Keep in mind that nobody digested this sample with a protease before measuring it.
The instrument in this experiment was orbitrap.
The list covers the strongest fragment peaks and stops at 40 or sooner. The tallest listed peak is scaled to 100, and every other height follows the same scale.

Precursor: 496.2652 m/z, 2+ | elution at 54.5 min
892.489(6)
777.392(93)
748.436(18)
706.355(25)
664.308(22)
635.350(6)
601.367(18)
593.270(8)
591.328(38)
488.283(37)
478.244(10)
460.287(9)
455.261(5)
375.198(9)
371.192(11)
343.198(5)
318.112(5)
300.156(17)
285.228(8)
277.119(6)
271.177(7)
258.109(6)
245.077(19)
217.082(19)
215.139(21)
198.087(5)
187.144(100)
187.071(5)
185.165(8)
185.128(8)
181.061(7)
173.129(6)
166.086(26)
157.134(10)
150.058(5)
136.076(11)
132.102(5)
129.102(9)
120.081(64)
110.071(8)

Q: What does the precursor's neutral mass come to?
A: It comes to 990.516 Da, via (m/z − 1.00728) × 2.

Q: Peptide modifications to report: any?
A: The answer is no.

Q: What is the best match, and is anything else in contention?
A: TLADMATRL
Confidence: 99%
Alternatives: none

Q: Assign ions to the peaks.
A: 187.14 is a2, 777.39 is y7, 591.33 is y5, 706.36 is y6, 215.14 is b2, 300.16 is int(LAD), 157.13 is int(LA-CO), 460.29 is y4, 185.13 is int(LA), 271.18 is y2-NH3, 132.10 is y1, 187.07 is int(AD), 318.11 is int(ADM)

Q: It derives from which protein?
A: Isobutyryl-CoA dehydrogenase, mitochondrial (ACAD8, Q9UKU7), residues 318 to 326.

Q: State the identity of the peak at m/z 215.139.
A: m/z 215.139 is labelled b2, which refers to the first 2 residues (TL), charge 1+.

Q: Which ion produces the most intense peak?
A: m/z 187.144 is due to a2, that is, the first 2 residues (TL), charge 1+, minus CO.

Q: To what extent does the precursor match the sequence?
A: Using the theoretical m/z of 496.2657, one obtains an error of -1.0 ppm.